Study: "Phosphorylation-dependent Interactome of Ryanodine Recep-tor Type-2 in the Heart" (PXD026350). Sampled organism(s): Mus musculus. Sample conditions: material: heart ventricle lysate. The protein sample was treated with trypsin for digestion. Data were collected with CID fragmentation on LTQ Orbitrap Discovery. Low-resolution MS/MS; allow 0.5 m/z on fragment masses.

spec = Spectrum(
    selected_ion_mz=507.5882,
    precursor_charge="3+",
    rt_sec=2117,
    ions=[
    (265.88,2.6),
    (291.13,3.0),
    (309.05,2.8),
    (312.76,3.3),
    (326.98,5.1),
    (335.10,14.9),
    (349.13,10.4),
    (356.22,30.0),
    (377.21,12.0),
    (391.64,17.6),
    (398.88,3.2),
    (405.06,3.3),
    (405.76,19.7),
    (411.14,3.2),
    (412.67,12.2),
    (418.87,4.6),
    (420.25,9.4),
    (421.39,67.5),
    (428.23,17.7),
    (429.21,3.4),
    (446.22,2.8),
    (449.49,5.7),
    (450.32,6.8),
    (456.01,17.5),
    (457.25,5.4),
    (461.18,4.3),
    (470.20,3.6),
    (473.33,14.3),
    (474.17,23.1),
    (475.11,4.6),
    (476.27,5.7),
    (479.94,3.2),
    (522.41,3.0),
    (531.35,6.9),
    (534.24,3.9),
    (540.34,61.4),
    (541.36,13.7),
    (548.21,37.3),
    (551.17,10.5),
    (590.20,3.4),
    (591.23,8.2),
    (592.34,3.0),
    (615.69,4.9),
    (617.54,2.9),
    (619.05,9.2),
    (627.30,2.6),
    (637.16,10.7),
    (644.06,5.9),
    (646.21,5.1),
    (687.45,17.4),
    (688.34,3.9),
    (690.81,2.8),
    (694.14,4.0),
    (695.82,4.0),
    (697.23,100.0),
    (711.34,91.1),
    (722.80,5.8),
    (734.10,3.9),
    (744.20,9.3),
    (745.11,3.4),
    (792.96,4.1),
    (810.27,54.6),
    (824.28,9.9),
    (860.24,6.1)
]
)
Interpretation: (cam)-SGKGFYIYQEGSK [55%]
Measured neutral mass: 1519.743 Da
Marked peaks:
291.13: y_3
420.25: y_4
548.21: y_5
711.34: y_6
356.22: y_6 2+
824.28: y_7
412.67: y_7 2+
534.24: b_5
697.23: b_6
349.13: b_6 2+
810.27: b_7
405.76: b_7 2+
551.17: b_9 2+